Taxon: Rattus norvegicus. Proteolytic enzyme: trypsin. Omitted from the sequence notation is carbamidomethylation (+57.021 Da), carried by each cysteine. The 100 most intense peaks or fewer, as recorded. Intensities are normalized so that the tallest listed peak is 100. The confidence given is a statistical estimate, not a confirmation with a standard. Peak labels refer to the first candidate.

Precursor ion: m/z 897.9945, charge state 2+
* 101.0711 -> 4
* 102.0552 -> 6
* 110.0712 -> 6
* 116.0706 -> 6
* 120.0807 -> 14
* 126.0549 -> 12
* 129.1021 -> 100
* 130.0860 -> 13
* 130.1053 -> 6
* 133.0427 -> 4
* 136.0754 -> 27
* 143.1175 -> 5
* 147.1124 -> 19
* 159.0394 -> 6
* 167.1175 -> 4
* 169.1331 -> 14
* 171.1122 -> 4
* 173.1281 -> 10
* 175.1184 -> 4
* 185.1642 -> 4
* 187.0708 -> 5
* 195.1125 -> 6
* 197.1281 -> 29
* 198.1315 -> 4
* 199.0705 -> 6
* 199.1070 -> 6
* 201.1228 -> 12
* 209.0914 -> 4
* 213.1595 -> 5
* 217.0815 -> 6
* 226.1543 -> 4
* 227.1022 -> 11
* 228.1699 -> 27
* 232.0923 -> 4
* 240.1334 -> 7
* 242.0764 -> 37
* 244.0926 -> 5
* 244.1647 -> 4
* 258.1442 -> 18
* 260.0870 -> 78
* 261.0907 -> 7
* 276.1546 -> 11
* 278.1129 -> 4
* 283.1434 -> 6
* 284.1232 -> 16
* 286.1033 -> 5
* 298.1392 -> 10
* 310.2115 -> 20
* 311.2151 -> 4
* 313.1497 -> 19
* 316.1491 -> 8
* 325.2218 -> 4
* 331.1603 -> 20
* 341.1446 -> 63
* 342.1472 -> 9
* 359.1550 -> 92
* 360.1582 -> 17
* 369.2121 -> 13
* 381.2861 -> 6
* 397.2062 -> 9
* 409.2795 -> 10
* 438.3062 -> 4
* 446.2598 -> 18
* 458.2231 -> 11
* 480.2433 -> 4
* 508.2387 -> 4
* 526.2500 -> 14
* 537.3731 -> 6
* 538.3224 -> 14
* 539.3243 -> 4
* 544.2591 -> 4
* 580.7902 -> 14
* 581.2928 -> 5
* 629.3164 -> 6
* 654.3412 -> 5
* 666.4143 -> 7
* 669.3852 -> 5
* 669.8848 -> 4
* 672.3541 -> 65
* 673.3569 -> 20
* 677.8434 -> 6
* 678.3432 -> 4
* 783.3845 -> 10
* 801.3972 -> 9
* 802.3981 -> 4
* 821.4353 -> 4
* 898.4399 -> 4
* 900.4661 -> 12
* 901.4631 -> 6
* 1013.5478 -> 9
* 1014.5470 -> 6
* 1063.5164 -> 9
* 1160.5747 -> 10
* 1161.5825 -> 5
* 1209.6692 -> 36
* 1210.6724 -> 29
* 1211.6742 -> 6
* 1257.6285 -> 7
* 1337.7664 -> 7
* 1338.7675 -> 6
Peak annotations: 129.1021 = y1-H2O, 359.1550 = b3, 260.0870 = b2, 672.3541 = y6, 341.1446 = b3-H2O, 242.0764 = b2-H2O, 1209.6692 = y11, 197.1281 = internal PV, 1210.6724 = y11 M+1, 228.1699 = internal VK, 331.1603 = a3, 673.3569 = y6 M+1, 310.2115 = internal PVI, 147.1124 = y1, 258.1442 = y2-H2O, 446.2598 = y4, 360.1582 = b3 M+1, 284.1232 = internal PEG, 169.1331 = internal PV-CO, 538.3224 = internal PVIVE, 526.2500 = internal PEGIE, 130.0860 = y1-NH3, 900.4661 = y8, 201.1228 = internal TV, 227.1022 = internal EP, 276.1546 = y2, 458.2231 = b4, 173.1281 = internal TV-CO, 409.2795 = internal PVIV, 783.3845 = y7-H2O, 397.2062 = internal PEGI, 801.3972 = y7, 1013.5478 = y9, 342.1472 = b3-H2O M+1, 1337.7664 = y12, 261.0907 = b2 M+1, 159.0394 = b1, 130.1053 = y1-H2O M+1, 901.4631 = y8 M+1, 199.1070 = internal EP-CO, 1211.6742 = y11 M+2, 1338.7675 = y12 M+1, 102.0552 = imm. E, 1014.5470 = y9 M+1, 187.0708 = internal EG, 654.3412 = y6-H2O, 213.1595 = internal VI, 143.1175 = internal GI-CO, 669.3852 = y12²⁺, 325.2218 = internal VKP, 209.0914 = internal EP-H2O, 802.3981 = y7 M+1, 438.3062 = internal KPVI, 311.2151 = internal PVI M+1, 669.8848 = y12²⁺ M+1, 171.1122 = internal GI, 232.0923 = a2, 539.3243 = internal PVIVE M+1, 226.1543 = internal KP, 185.1642 = internal VI-CO, 198.1315 = internal PV M+1
Candidate: [Carbamyl]-DTVVKPVIVEPEGIEK
Certainty: strong
Alternatives: none found
Chemical formula: C80H135N19O27 | Theoretical neutral mass: 1793.9775 Da | Observed mass: 1793.974 Da